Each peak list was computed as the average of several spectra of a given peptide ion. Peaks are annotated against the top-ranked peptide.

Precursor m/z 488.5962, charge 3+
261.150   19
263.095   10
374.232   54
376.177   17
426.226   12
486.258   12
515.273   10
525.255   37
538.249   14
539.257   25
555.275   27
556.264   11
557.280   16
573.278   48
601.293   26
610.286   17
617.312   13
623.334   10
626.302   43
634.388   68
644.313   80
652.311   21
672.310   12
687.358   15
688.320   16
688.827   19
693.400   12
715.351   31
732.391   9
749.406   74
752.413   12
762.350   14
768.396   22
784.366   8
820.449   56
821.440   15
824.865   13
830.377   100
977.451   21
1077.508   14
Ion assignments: 261.15 y2, 374.23 y3, 634.39 y5, 749.41 y6, 820.45 y7, 486.26 b4, 573.28 b5, 644.31 b6, 715.35 b7, 830.38 b8, 977.45 b9, 732.39 y6-NH3, 610.29 y11-NH3²⁺, 555.28 b5-H2O, 556.26 b5-NH3, 626.30 b6-H2O, 687.36 a7, 263.10 DF internal, 376.18 DFL internal, 821.44 y7+i
First choice: KVEESAADFLINK, very high
Chemical formula: C65H106N16O22

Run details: The sample derives from Zea mays. Fragment ions were generated by CID.